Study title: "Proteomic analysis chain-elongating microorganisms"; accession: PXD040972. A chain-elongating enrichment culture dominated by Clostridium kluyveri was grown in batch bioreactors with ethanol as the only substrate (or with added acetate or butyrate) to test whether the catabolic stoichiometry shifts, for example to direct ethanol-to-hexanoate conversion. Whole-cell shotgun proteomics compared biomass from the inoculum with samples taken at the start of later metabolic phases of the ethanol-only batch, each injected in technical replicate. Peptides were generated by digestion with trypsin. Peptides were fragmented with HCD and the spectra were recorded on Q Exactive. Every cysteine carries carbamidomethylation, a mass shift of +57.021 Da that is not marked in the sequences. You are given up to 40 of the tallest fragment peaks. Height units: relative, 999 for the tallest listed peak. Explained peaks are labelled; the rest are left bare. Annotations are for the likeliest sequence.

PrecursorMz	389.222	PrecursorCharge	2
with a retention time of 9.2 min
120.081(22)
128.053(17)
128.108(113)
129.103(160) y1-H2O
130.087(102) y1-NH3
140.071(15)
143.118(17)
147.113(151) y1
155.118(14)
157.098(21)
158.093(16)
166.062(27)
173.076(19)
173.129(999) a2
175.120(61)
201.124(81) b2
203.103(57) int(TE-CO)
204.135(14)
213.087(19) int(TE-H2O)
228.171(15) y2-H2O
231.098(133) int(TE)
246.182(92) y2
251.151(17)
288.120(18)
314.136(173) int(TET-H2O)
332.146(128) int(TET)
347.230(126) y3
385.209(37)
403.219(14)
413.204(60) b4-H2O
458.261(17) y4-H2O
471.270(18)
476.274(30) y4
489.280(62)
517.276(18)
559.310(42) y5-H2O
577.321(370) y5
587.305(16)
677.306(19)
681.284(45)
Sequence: SITETVK
Confidence in the match: confident, 99%
PTMs: none; Bonds covered: 5 of 6; Measured neutral mass: 776.429 Da; Order not fixed by the main ion series: S1-I2